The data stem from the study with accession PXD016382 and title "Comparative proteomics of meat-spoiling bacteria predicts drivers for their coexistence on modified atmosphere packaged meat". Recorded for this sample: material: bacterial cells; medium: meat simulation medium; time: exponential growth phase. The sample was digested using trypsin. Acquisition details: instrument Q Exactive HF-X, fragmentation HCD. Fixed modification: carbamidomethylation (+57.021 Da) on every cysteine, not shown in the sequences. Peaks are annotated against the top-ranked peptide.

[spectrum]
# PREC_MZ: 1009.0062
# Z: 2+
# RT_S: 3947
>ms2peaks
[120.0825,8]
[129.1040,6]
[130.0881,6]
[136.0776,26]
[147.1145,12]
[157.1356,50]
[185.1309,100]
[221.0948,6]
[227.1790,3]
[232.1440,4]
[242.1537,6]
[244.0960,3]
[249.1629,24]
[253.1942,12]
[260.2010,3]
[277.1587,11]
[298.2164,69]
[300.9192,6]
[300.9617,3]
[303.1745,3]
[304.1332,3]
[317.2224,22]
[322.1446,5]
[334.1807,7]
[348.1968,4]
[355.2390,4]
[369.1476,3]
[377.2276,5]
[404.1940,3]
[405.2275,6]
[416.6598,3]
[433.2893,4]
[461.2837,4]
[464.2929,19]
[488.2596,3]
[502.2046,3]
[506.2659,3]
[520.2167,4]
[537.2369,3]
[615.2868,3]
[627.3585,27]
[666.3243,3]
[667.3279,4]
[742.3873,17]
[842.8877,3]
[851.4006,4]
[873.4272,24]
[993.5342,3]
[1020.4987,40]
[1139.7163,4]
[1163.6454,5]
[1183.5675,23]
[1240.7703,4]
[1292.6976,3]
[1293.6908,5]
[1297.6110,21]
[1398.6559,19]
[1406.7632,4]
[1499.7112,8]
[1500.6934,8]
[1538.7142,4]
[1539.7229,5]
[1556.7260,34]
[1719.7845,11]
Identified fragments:
m/z 147.11: y1
m/z 260.20: y2
m/z 317.22: y3
m/z 464.29: y4
m/z 627.36: y5
m/z 742.39: y6
m/z 873.43: y7
m/z 1020.50: y8
m/z 1183.57: y9
m/z 1297.61: y10
m/z 1398.66: y11
m/z 1499.71: y12
m/z 1556.73: y13
m/z 1719.78: y14
m/z 185.13: b2
m/z 298.22: b3
m/z 461.28: b4
m/z 129.10: y1-H2O
m/z 130.09: y1-NH3
m/z 1538.71: y13-H2O
m/z 851.40: y14-H2O 2+
m/z 157.14: a2
m/z 433.29: a4
m/z 221.09: int YG
m/z 227.18: int IL
m/z 249.16: int LY-CO
m/z 277.16: int LY
m/z 304.13: int YGT-H2O
m/z 322.14: int YGT
m/z 334.18: int LYG
m/z 120.08: immonium F
m/z 136.08: immonium Y
m/z 1539.72: y13-H2O isotope
Candidate: AILYGTTNYFMDYFGLK (secure, 99%)
Elemental formula: C97H137N19O26S; Share of listed intensity explained: 82%; Bonds covered: 15 of 16; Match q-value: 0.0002; Source protein: Segregation and condensation protein B (scpB, A0AAW9JUC5); Protein positions: 142-158; Species: Carnobacterium maltaromaticum; Precursor neutral mass: 2015.998 Da; Order not fixed by the main ion series: A1-I2